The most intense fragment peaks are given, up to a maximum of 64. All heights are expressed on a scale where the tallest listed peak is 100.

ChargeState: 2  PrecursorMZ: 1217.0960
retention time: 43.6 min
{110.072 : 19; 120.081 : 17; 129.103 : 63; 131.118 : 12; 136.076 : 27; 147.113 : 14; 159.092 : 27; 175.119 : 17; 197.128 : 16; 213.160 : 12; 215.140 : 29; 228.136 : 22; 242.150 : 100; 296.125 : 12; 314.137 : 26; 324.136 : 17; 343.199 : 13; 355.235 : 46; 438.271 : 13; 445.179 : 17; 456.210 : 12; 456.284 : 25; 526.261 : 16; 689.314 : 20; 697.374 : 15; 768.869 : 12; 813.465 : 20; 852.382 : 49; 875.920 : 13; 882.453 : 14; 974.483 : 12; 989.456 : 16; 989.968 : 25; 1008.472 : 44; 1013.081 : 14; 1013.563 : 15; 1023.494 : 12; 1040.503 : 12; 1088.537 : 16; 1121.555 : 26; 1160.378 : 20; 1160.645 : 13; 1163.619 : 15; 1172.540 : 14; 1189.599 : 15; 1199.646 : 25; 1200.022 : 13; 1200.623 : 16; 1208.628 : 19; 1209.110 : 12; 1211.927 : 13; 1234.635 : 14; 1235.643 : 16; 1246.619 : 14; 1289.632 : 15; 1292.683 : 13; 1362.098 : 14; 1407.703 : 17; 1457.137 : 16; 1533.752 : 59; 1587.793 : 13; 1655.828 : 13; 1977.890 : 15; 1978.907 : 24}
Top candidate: IQLTPDTMPSDIIGVYYYSEK
Chance of being right: 90%
Mods: none; Calculated mass: 2432.1821 Da; Precursor error: -1.9 ppm; Bonds covered: 11 of 20; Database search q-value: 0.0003; Protein: Methanol dehydrogenase regulatory protein related protein (MMP0363, Q6M0A8); Protein positions: 66-86; Residues the ladder does not order: I1-Q2, P5-M8, P9-D11, G14-V15, Y18-E20
Fragment matches:
mz,ion
129.103,y1-H2O
136.076,Y immonium
147.113,y1
242.150,b2
296.125,TPD-H2O internal
314.137,TPD internal
343.199,QLT internal
355.235,b3
438.271,b4-H2O
445.179,PDTM internal
456.284,b4
526.261,y4
689.314,y5
852.382,y6
882.453,b8-H2O
989.456,y17^2+
1008.472,y8
1121.555,y9
1234.635,y10
1235.643,y10 M+1
1407.703,b13-H2O
1533.752,y13

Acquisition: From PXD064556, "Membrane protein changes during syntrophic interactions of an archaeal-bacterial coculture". Species in the dataset: Nitratidesulfovibrio vulgaris str. Hildenborough and Methanococcus maripaludis S2. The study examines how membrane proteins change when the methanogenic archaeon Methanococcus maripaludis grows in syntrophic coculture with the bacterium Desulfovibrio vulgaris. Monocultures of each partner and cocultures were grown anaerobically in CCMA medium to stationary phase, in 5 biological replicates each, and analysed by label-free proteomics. Stationary-phase cells pelleted, washed, sonicated in Tris; 100 µg protein reduced, alkylated and trypsin-digested by protein aggregation capture; peptides analysed by EASY nanoLC1000 with Orbitrap Exploris 480 MS/MS, label-free. Conditions of this sample: treatment: monoculture; material: whole cells; medium: CCMA medium, anaerobic, 37 °C; time: stationary phase. Cleaved with trypsin. Run on Orbitrap Exploris 480, fragmented with HCD.